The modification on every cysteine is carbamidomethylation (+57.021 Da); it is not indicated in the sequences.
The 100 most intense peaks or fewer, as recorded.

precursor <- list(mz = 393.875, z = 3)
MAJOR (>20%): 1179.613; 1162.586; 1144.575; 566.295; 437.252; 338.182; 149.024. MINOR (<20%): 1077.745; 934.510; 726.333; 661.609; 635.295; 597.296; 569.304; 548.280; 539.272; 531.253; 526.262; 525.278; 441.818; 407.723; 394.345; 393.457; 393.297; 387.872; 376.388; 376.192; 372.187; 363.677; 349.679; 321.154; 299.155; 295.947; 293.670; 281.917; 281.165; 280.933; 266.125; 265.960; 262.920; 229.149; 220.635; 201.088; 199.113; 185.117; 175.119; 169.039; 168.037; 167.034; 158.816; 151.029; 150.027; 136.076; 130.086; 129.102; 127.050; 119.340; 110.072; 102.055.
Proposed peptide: KREAEEVYR
Confidence: 0.99
Modifications: none
Formula: C50H82N16O17
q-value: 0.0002
Species: Homo sapiens
Measured neutral mass: 1178.603 Da
Order taken from the database: R2-E5
Ion assignments: 1179.61 -> prec | 338.18 -> y2 | 566.30 -> y4 | 437.25 -> y3 | 175.12 -> y1 | 102.06 -> imm E | 299.16 -> b5-NH3^2 | 136.08 -> imm Y | 597.30 -> b5-NH3 | 526.26 -> y8^2 | 372.19 -> b6^2 | 199.11 -> b3-NH3^2 | 321.15 -> y2-NH3 | 363.68 -> b6-NH3^2 | 548.28 -> y4-H2O | 387.87 -> prec-H2O^3

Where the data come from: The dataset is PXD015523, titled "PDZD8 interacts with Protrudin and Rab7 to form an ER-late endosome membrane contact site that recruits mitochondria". Biological source: Homo sapiens. The study identifies interaction partners of the ER protein PDZD8 and of Protrudin (ZFYVE27) to characterise an ER–late endosome membrane contact site. Endogenous proteins were immunoprecipitated from crosslinked HCT116 cells with anti-PDZD8 or anti-Protrudin antibodies, or without antibody as control, in three biological replicates each, and analysed by label-free mass spectrometry. Experimental condition: strain: HCT116; material: cells; treatment: DSP crosslinking; extract: immunoprecipitation, on-bead tryptic digest. Protease used: trypsin. Tandem mass spectra were obtained on Q Exactive Plus. Peaks come from MaxQuant's processed lists, in which most multiply charged fragments are given as 1+.